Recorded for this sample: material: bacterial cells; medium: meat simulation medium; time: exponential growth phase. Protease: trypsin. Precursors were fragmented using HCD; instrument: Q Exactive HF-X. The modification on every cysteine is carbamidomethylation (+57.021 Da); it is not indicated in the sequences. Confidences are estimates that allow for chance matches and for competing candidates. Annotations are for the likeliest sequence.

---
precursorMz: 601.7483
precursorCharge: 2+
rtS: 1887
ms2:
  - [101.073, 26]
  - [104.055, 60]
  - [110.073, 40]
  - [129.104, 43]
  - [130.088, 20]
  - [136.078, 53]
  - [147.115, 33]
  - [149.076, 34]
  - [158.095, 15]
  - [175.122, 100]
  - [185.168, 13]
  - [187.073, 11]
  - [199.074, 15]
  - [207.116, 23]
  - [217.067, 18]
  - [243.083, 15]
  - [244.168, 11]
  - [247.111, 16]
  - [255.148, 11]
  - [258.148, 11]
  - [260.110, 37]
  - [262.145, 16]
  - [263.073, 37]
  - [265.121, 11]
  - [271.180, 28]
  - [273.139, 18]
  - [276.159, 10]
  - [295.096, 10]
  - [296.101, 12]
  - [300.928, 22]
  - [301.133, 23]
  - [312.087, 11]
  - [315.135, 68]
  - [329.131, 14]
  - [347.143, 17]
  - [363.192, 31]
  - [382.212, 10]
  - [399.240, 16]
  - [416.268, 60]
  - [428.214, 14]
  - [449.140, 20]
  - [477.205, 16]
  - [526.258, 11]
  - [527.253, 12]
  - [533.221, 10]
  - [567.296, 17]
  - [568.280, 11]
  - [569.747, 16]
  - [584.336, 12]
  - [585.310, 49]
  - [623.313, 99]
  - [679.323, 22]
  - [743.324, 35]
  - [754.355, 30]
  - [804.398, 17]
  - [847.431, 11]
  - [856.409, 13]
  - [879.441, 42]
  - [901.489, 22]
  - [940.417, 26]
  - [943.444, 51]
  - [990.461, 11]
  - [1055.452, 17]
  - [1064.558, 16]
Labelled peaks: 147.115 y1; 262.145 y2; 363.192 y3; 526.258 y4; 623.313 y5; 754.355 y6; 940.417 y8; 1055.452 y9; 263.073 b2; 449.140 b4; 129.104 y1-H2O; 130.088 y1-NH3; 199.074 b2-CH4SO; 569.747 precursor-CH4SO++; 477.205 PYTD internal; 104.055 imm. M; 136.078 imm. Y
Suggested sequence: M(ox)DGEMPYTDK (99%)
Modified residues: oxidation on M1
Chemical formula: C49H75N11O20S2
Mass error: +15.7 ppm
Intensity explained: 34%
Cleavages seen: 8 of 9
Species: Brochothrix thermosphacta
Order not shown by the fragments: G3-E4